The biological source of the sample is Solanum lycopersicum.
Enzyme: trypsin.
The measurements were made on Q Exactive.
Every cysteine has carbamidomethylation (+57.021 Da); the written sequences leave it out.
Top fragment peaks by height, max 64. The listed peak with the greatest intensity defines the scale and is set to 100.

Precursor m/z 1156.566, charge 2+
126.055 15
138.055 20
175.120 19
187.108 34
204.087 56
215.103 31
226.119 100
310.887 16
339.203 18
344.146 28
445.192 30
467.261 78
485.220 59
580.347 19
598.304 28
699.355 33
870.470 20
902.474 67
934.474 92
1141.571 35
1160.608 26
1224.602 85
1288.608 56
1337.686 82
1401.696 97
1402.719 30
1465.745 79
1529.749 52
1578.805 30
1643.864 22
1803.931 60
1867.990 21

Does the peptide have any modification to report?
Modified: yes (oxidation on M10 and oxidation on M17).

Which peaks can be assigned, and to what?
175.120: y1 +R, 485.220: y3 +M(ox)Y, 598.304: y4 +L, 699.355: y5 +T, 1141.571: y9, 1288.608: y10 +M(ox), 1401.696: y11 +I, 1529.749: y12 +Q, 934.474: y15^2 +PQL, 215.103: b2 +DV, 344.146: b3 +E, 445.192: b4 +T, 1224.602: y10-CH4SO, 1337.686: y11-CH4SO, 1465.745: y12-CH4SO, 902.474: y15-CH4SO^2, 187.108: a2, 226.119: internal PQ, 339.203: internal PQL, 467.261: internal PQLQ, 580.347: internal PQLQI

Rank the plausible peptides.
DVETPQLQIM(ox)TNNLTLM(ox)YR
ID confidence: confident, 99%